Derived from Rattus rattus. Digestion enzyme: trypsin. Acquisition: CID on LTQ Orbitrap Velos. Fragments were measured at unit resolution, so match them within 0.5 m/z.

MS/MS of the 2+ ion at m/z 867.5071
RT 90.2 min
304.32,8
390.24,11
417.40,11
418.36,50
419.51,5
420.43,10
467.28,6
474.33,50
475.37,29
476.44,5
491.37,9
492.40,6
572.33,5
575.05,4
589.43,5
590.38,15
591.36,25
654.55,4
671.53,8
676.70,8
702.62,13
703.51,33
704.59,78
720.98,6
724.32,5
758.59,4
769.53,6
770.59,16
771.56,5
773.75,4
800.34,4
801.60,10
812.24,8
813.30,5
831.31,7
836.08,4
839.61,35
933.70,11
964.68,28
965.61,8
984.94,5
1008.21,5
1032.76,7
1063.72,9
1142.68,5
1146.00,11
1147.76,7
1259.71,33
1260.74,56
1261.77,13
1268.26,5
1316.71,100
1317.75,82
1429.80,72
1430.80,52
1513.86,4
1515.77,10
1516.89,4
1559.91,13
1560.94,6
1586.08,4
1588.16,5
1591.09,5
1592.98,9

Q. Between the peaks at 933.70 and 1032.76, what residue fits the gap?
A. The distance between the peaks is 99.06, which fits the residue mass of valine (V), 99.07.

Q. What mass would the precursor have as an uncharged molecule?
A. The neutral mass is 1733.000 Da, from (m/z − 1.00728) × 2.

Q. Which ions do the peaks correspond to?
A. y12 = 1316.71; y12 iso1 = 1317.75; b9 = 1260.74; y4 = 474.33; b1 = 418.36; y11 = 1259.71; y8 = 964.68; b5 = 770.59; b12 = 1559.91; y6 = 702.62; b9 iso1 = 1261.77; a1 = 390.24; b8 = 1146.00; b6 = 933.70; y7 = 801.60; y9 = 1063.72; y8 iso1 = 965.61; b4 = 671.53; b7 = 1032.76; b12 iso1 = 1560.94; y5 = 589.43; b1 iso1 = 419.51; b5 iso1 = 771.56

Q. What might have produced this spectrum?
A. [+304.2054]-LGPVVYVLDLADR
Confidence in the match: 0.99
Close rivals: none in contention

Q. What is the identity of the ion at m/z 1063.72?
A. That peak, m/z 1063.72, is y9: the last 9 residues (VYVLDLADR), charge 1+.

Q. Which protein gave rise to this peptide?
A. E3 ubiquitin-protein ligase MARCHF5 (Marchf5, B0BNF6, Rattus norvegicus), residues 79 to 91.